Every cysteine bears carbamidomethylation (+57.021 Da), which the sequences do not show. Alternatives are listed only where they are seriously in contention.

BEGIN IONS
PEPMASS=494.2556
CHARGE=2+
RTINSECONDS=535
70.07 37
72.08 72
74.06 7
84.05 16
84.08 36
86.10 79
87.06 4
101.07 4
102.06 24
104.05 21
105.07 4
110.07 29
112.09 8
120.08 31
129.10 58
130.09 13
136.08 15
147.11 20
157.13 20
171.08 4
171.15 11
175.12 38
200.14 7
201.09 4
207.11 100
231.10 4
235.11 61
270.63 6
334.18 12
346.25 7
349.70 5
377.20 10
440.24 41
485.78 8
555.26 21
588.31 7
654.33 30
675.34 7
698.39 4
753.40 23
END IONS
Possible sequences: {"SFVVDHQR": "99%"}
Modified residues: none
Chemical formula: C43H66N14O13
Intensity explained: 55%
Bond coverage: 5 of 7
Protein's organism: Mus musculus
Measured neutral mass: 986.497 Da
Fragment annotation:
175.12 → y1
440.24 → y3
555.26 → y4
654.33 → y5
753.40 → y6
377.20 → y6^2
235.11 → b2
334.18 → b3
207.11 → a2
72.08 → immonium V
84.05 → immonium Q-NH3
101.07 → immonium Q
110.07 → immonium H
112.09 → immonium R-NH3
120.08 → immonium F

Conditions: The sample is from Mus musculus. Sample details: strain: GAN-KP gastric cancer cells; material: extracellular vesicles from conditioned medium. The protein sample was treated with trypsin for digestion. MS instrument: Q Exactive.